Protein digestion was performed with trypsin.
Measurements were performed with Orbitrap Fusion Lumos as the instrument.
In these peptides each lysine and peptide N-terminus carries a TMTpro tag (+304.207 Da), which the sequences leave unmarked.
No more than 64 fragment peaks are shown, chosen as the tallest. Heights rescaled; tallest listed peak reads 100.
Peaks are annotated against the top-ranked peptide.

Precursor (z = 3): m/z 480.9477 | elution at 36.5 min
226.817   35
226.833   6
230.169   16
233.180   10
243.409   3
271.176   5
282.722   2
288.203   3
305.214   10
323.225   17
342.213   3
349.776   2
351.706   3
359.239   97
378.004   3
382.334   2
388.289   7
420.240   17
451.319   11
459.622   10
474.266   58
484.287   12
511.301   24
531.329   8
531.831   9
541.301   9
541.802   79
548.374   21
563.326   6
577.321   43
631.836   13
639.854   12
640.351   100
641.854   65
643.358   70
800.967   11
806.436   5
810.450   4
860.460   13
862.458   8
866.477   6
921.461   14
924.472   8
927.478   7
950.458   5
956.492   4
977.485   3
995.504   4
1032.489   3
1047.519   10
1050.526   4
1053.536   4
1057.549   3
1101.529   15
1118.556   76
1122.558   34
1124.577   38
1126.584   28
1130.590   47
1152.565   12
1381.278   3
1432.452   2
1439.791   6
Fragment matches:
y2 +IR: 288.203
y3 +A: 359.239
y4 +D: 474.266
y6^2 +KD: 511.301
b1 +D: 420.240
b3^2 +KD: 484.287
b4^2 +D: 541.802
b5^2 +A: 577.321
y2-NH3: 271.176
y3-NH3: 342.213
whole tag: 305.214
Likeliest peptide: DKDDAIR [0.90]
Modifications: only the fixed ones
Elemental formula: C49[13C]14H107N13[15N]4O20
Monoisotopic mass: 1439.8229 Da
Precursor mass error: -1.2 ppm
Explained intensity: 30%
Cleavages seen: 4 of 6
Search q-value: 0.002
Neutral mass: 1439.821 Da
Order not shown by the fragments: K2-D3, I6-R7